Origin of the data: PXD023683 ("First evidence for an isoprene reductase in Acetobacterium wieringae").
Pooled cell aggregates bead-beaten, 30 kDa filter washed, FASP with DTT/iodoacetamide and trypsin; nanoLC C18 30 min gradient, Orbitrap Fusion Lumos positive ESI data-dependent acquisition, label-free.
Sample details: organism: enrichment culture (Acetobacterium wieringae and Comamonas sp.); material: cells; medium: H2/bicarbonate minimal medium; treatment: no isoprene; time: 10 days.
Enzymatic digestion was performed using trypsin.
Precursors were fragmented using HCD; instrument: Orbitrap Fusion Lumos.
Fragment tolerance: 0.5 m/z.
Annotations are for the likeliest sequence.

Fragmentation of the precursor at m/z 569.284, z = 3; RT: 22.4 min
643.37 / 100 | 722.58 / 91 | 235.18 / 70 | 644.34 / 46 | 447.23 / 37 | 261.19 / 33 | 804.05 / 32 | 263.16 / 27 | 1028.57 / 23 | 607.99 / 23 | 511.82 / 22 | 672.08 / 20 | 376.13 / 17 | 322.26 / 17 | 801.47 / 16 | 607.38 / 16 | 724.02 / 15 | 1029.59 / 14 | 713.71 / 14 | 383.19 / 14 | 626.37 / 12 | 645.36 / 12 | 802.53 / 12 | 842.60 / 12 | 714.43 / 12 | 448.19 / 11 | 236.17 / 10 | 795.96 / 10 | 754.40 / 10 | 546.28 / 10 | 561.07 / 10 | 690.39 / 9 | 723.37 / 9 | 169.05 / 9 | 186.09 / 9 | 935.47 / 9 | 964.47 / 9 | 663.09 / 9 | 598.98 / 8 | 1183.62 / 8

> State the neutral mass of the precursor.
Computed: 1704.830 Da. Method: (m/z − 1.00728) × 3.

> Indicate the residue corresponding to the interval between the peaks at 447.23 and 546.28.
The gap amounts to 99.05; the matching residue is valine (V) at residue mass 99.07.

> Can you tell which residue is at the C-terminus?
Lysine [K].

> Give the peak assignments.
{"a2": 235.18, "y2": 261.19, "b2": 263.16, "y6++": 322.26, "y3": 376.13, "y4": 447.23, "y4 M+1": 448.19, "y5": 546.28, "y12++": 607.38, "y6-NH3": 626.37, "y6": 643.37, "y6 M+1": 644.34, "y13-H2O++": 663.09, "y13++": 672.08, "b14-H2O++": 714.43, "y14++": 722.58, "y7-NH3": 754.40, "y15++": 804.05, "y8": 842.60, "b9": 935.47, "y10": 1028.57, "y10 M+1": 1029.59}

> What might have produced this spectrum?
VYTEGKGEAQPVADNK (very high)

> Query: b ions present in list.
b2 and b9.

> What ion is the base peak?
Peak at m/z 643.37, assigned y6: the last 6 residues (PVADNK), charge 1+.

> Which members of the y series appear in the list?
y2, y3, y4, y5, y6, y8, y10, y12, y13, y14 and y15.

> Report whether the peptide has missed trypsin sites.
Yes; the enzyme missed 1, after K6.